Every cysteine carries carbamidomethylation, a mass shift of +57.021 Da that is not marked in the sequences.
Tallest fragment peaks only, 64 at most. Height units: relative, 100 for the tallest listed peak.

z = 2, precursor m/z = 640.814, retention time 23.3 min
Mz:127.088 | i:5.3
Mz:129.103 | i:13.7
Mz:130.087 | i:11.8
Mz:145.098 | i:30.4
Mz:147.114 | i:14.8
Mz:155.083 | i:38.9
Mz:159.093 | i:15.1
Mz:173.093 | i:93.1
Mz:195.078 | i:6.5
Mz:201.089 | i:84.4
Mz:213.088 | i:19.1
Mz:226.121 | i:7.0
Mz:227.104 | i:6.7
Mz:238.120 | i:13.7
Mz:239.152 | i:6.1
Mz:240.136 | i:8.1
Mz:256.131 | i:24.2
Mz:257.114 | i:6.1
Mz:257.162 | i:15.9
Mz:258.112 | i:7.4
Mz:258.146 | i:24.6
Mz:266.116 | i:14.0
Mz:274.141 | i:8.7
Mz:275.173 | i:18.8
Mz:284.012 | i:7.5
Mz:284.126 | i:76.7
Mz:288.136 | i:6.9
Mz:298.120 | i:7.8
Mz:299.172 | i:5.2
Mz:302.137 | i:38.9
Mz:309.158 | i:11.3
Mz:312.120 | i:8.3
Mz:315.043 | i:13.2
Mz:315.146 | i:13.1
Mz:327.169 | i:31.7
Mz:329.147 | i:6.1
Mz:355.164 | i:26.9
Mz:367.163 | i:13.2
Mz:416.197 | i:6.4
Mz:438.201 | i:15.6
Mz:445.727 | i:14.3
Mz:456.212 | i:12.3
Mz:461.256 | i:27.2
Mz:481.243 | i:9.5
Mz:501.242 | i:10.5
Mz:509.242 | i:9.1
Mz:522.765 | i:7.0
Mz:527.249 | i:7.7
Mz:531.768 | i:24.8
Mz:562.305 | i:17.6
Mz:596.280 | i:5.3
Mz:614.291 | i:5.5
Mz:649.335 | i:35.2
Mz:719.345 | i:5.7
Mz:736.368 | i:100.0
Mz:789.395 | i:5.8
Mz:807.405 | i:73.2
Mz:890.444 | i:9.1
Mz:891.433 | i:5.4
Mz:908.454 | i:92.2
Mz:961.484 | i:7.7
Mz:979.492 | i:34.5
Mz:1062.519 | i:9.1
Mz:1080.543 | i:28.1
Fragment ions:
m/z 147.114: y1
m/z 275.173: y2
m/z 461.256: y3
m/z 562.305: y4
m/z 649.335: y5
m/z 736.368: y6
m/z 807.405: y7
m/z 908.454: y8
m/z 979.492: y9
m/z 1080.543: y10
m/z 201.089: b2
m/z 302.137: b3
m/z 129.103: y1-H2O
m/z 130.087: y1-NH3
m/z 257.162: y2-H2O
m/z 258.146: y2-NH3
m/z 719.345: y6-NH3
m/z 789.395: y7-H2O
m/z 890.444: y8-H2O
m/z 891.433: y8-NH3
m/z 445.727: y8-H2O++
m/z 961.484: y9-H2O
m/z 481.243: y9-H2O++
m/z 531.768: y10-H2O++
m/z 284.126: b3-H2O
m/z 355.164: b4-H2O
m/z 456.212: b5-H2O
m/z 527.249: b6-H2O
m/z 173.093: a2
m/z 274.141: a3
m/z 288.136: internal TW
m/z 315.146: internal WQ
m/z 416.197: internal TWQ
m/z 159.093: Imm-W
Top candidate: AETATASSTWQK
Posterior probability: 99%
Mods: none
Calculated mass: 1279.6044 Da
Intensity explained: 73%
Species: Homo sapiens

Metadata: Sample species: Homo sapiens. Fragmentation method: HCD.